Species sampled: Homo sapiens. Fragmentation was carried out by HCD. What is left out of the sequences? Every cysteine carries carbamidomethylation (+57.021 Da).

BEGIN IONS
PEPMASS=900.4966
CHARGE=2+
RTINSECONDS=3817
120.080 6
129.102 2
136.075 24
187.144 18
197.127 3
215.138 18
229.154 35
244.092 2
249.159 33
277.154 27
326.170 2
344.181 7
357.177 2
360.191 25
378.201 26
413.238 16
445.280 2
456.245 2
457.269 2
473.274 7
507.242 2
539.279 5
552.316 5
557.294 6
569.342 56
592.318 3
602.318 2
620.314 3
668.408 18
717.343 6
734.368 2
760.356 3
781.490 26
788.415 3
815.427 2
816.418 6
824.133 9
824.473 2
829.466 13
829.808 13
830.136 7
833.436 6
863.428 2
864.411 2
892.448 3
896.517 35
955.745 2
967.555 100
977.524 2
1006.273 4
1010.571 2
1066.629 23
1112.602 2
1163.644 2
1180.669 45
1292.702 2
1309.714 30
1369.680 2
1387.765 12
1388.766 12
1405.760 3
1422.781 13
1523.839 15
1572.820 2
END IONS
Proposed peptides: {"YLTLENVADLVRPSPL": "99%"}
Modified residues: none
Chemical formula: C82H134N20O25
Calculated mass: 1798.9829 Da
Precursor mass error: -2.4 ppm
Share of listed intensity explained: 86%
Protein: Tripeptidyl-peptidase 1 (TPP1, O14773)
Position in protein: 79-94
Assignments: 136.08 (imm(Y)), 187.14 (internal LT-CO), 197.13 (internal LT-H2O), 215.14 (internal LT), 229.15 (y2), 244.09 (internal EN), 249.16 (a2), 277.15 (b2), 326.17 (internal TLE-H2O), 344.18 (internal TLE), 357.18 (internal LEN), 360.19 (b3-H2O), 378.20 (b3), 413.24 (y4), 456.25 (internal LENV), 473.27 (b4-H2O), 552.32 (y5-NH3), 569.34 (y5), 602.32 (b5-H2O), 668.41 (y6), 717.34 (b6-NH3), 734.37 (b6), 781.49 (y7), 815.43 (b7-H2O), 816.42 (b7-NH3), 833.44 (b7), 896.52 (y8), 967.56 (y9), 1066.63 (y10), 1163.64 (y11-NH3), 1180.67 (y11), 1309.71 (y12), 1387.77 (b12), 1388.77 (b12 13C), 1405.76 (y13-NH3), 1422.78 (y13), 1523.84 (y14)